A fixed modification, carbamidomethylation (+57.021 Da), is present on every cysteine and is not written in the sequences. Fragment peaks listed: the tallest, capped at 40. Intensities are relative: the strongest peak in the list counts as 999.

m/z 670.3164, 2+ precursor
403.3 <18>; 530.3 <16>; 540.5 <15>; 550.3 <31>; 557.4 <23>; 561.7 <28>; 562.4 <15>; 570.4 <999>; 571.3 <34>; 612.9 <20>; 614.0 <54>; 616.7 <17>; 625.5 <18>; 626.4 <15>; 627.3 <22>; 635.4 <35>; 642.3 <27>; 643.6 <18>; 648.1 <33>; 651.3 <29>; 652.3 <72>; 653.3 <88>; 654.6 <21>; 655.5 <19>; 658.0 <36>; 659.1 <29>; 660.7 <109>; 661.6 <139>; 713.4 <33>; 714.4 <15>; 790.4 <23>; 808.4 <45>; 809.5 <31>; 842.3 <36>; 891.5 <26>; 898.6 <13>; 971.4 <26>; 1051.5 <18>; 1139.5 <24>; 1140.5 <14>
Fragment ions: 550.3 y4, 570.4 y9++, 614.0 y10++, 627.3 b6, 661.6 precursor-H2O++, 713.4 y5, 714.4 y5 M+1, 790.4 b7, 842.3 y6, 971.4 y7, 1051.5 b9, 1139.5 y9, 1140.5 y9 M+1
Proposed sequence: ISPAEEYFNNR, probability 99%
Modifications: none
Chemical formula: C59H86N16O20
Precursor error: -1.6 ppm
Share of listed intensity explained: 63%
Measured neutral mass: 1338.618 Da
Order not fixed by the main ion series: P3-A4, F8-N9, N10-R11

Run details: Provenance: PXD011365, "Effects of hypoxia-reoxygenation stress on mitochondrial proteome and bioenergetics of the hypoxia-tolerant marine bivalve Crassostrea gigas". In terms of species, the sample is from Magallana gigas. Sample conditions: material: gill mitochondria; extract: phosphoprotein-enriched mitochondrial proteins. The proteins were cleaved with trypsin. Low-resolution MS/MS; allow 0.5 m/z on fragment masses.